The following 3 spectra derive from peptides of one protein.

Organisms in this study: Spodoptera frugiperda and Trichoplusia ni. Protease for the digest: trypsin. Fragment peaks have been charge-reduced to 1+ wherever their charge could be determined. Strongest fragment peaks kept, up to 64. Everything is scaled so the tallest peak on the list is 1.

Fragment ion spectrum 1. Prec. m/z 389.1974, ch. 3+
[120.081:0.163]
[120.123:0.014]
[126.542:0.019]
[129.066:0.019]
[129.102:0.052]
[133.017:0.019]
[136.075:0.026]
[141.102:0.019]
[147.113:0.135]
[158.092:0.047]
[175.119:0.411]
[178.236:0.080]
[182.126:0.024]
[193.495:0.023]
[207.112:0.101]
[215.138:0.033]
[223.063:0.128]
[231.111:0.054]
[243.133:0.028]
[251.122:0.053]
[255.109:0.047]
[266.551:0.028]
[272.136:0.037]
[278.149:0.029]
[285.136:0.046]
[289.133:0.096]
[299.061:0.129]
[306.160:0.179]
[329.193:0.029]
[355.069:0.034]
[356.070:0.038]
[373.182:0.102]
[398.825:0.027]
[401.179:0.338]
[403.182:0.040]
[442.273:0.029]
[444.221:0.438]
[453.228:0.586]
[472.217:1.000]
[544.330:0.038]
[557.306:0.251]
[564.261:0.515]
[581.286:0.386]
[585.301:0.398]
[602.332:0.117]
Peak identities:
175.119 → y1+ +R
306.160 → y2+ +M
453.228 → y3+ +F
581.286 → y4+ +Q
272.136 → b2+ +DR
401.179 → b3+ +E
472.217 → b4+ +A
585.301 → b5+ +L
158.092 → y1-NH3+
289.133 → y2-NH3+
564.261 → y4-NH3+
255.109 → b2-NH3+
373.182 → a3+
444.221 → a4+
557.306 → a5+
120.081 → Imm-F
Best hit: DREALQFMR, 0.99

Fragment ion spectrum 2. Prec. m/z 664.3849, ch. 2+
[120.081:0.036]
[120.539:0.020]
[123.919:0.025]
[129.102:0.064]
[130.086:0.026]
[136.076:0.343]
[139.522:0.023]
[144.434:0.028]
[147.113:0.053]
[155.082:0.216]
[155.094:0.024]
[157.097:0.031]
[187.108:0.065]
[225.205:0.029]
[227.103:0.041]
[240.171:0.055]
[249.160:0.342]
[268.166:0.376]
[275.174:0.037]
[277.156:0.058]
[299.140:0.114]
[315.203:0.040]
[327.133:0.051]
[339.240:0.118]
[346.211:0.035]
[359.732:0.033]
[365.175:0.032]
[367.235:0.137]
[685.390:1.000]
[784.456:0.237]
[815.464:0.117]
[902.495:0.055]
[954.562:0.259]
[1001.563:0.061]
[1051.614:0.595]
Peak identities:
147.113 → y1+ +K
275.174 → y2+ +Q
346.211 → y3+ +A
685.390 → y6+ +PEI
784.456 → y7+ +V
954.562 → y9+ +GI
1051.614 → y10+ +P
277.156 → b2+ +YL
129.102 → y1-H2O+
130.086 → y1-NH3+
249.160 → a2+
155.082 → int PG
227.103 → int PE
268.166 → int LPG
367.235 → int PGIV
136.076 → Imm-Y
Best hit: YLPGIVPEIAQK, 0.99

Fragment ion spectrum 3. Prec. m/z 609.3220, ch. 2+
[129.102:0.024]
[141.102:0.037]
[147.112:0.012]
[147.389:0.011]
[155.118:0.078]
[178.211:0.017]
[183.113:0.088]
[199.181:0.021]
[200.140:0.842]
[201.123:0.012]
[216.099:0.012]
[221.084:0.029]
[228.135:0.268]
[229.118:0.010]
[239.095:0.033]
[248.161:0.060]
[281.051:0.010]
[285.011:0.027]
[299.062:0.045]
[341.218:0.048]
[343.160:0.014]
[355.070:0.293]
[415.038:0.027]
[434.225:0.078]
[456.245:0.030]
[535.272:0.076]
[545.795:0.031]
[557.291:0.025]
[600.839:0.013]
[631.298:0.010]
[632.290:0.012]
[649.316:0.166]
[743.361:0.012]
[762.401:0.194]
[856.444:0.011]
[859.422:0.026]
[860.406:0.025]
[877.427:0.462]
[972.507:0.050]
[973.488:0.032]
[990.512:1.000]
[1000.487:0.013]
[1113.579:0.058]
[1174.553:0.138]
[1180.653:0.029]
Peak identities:
147.112 → y1+ +K
248.161 → y2+ +T
434.225 → y4+ +GE
535.272 → y5+ +T
649.316 → y6+ +N
762.401 → y7+ +I
877.427 → y8+ +D
990.512 → y9+ +L
228.135 → b2+ +NI
341.218 → b3+ +L
456.245 → b4+ +D
129.102 → y1-H2O+
632.290 → y6-NH3+
859.422 → y8-H2O+
860.406 → y8-NH3+
972.507 → y9-H2O+
973.488 → y9-NH3+
200.140 → a2+
201.123 → int LD-CO
216.099 → int NT
229.118 → int LD
343.160 → int DIN
Best hit: NILDINTGETK, 0.99

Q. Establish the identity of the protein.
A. Protein ABHD18 (LOC113502966, A0A7E5WIK8, Trichoplusia ni).

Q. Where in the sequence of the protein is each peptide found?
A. YLPGIVPEIAQK (80-91), NILDINTGETK (329-339), DREALQFMR (499-507).

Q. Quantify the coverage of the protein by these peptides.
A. The sequence coverage is 32 of 596 residues, equal to 5%.